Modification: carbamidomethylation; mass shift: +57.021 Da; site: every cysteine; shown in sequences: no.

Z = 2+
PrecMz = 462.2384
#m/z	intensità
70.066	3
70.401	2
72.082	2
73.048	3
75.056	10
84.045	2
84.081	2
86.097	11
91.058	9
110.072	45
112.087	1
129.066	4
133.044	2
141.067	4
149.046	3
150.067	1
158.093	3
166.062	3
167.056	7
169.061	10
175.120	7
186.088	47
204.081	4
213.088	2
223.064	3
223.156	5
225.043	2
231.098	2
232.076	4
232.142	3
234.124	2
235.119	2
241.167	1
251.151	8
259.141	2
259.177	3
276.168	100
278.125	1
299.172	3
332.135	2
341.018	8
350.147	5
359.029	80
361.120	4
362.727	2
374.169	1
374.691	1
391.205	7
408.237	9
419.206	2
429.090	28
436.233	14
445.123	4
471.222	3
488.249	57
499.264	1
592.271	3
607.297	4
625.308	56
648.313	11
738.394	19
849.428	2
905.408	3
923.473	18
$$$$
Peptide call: GQIHPDTR
Est. probability: 0.50
Could also be: GQLHPDTR (confidence 0.50)
I/L variants: identical fragment masses.
Peak assignments (top candidate):
P immonium: 70.066
Q-NH3 immonium: 84.045
L/I immonium: 86.097
H immonium: 110.072
R-NH3 immonium: 112.087
a2+: 158.093
b2-NH3+: 169.061
y1+: 175.120
b2+: 186.088
int(PD): 213.088
int(IH-CO): 223.156
int(HP): 235.119
int(IH): 251.151
y2-NH3+: 259.141
y2+: 276.168
b3+: 299.172
int(HPD): 350.147
y3-NH3+: 374.169
a4+: 408.237
b4-NH3+: 419.206
b4+: 436.233
y4-NH3+: 471.222
y4+: 488.249
y5-H2O+: 607.297
y5+: 625.308
b6+: 648.313
y6+: 738.394
y7-NH3+: 849.428
parent+: 923.473

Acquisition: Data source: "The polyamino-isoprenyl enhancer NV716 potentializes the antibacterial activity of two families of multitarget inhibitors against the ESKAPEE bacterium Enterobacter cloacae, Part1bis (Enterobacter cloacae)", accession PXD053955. The origin of the sample is Enterobacter cloacae. Sample details: strain: ATCC 23355; material: cell lysate; extract: streptavidin enrichment of click-labelled proteins. The proteins underwent trypsin digestion. Mass spectrometer used: Q Exactive Plus. Fragment peaks have been charge-reduced to 1+ wherever their charge could be determined.